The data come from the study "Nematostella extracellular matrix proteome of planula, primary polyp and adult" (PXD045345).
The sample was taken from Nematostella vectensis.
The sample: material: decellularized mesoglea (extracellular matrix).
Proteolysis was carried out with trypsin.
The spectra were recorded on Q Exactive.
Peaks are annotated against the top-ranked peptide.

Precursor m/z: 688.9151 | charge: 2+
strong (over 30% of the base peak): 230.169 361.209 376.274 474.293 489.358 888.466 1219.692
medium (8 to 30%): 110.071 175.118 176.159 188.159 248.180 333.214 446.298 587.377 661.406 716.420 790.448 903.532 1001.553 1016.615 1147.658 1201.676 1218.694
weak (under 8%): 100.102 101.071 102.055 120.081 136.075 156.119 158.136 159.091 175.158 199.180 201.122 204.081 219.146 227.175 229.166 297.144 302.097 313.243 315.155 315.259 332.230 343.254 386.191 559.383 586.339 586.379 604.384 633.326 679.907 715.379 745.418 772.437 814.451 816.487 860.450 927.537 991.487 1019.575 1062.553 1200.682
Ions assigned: immonium E (102.06); internal LL-CO (199.18); internal LL (227.18); intact tag (230.17); internal EGD (302.10); a1+ (333.21); b1+ (361.21); y1+ (376.27); a2+ (446.30); b2+ (474.29); y2+ (489.36); a3+ (559.38); y3-H2O+ (586.38); b3+ (587.38); y3+ (604.38); y4+ (661.41); parent-H2O++ (679.91); b4+ (716.42); y5-H2O+ (772.44); y5+ (790.45); b6+ (888.47); y6+ (903.53); b7+ (1001.55); y7+ (1016.62)
Assignment: (tmt)-MLLEGDLK(tmt)
Match confidence: 0.99
Modified residues: a TMT 6/10/11-plex tag on the N-terminus and a TMT 6/10/11-plex tag on K8
Formula: C56[13C]8H111N11[15N]2O17S
Error: +0.4 ppm
Matched intensity: 67%
Bond coverage: 7 of 7
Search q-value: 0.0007
From protein: Uncharacterized protein (NEMVEDRAFT_v1g235305, A7SDG1)
Position in protein: 819-826
Protein's organism: Nematostella vectensis